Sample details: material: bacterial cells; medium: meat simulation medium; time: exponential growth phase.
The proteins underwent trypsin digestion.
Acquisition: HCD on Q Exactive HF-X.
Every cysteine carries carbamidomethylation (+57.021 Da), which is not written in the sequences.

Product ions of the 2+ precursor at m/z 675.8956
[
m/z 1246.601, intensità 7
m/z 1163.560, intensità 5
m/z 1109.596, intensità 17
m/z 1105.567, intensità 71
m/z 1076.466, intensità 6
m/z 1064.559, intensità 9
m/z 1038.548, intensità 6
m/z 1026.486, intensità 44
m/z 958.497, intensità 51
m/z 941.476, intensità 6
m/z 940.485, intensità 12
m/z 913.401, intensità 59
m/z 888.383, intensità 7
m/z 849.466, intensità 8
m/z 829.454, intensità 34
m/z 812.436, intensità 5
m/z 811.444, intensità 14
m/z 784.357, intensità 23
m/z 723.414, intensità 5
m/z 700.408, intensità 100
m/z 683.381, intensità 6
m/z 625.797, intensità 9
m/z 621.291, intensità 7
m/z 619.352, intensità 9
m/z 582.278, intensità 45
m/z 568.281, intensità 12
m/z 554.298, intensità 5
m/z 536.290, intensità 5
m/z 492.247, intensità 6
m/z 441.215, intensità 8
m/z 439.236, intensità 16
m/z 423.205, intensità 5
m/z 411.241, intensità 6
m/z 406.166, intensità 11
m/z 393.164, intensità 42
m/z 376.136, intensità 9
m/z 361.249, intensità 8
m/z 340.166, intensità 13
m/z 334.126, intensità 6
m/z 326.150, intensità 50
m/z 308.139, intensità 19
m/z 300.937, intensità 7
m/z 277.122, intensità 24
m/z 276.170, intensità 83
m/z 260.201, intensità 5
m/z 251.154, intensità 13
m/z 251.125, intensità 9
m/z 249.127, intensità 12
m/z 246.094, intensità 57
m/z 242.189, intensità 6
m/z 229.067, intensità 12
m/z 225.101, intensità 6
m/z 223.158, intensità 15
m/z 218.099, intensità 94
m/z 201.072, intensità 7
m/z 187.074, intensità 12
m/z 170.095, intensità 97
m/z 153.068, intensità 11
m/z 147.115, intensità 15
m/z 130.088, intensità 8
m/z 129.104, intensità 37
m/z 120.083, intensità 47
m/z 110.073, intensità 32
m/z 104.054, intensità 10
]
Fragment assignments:
- immonium F, 120.08
- y1-H2O+, 129.10
- y11+, 1109.60
- y1+, 147.12
- y12++, 619.35
- y1-NH3+, 130.09
- b2+, 242.19
- y7+, 723.41
- y2+, 260.20
Possible sequences:
- IKASEVGTTFGIK (prob. 90%)
Modifications: none; Chemical formula: C61H103N15O19; Theoretical neutral mass: 1349.7555 Da; Mass error: +15.7 ppm; Cleavages seen: 5 of 12; From protein: DsbA family protein (RAK27_08750, A0AAW9JT19); Residues whose order the peaks leave open: A3-V6, G7-G11
Probable co-eluting peptide: NMFEEPNQTIK (2+), giving b2+ 246.09, y3+ 361.25, b3+ 393.16, y6+ 700.41, y7+ 829.45, y8+ 958.50, y9+ 1105.57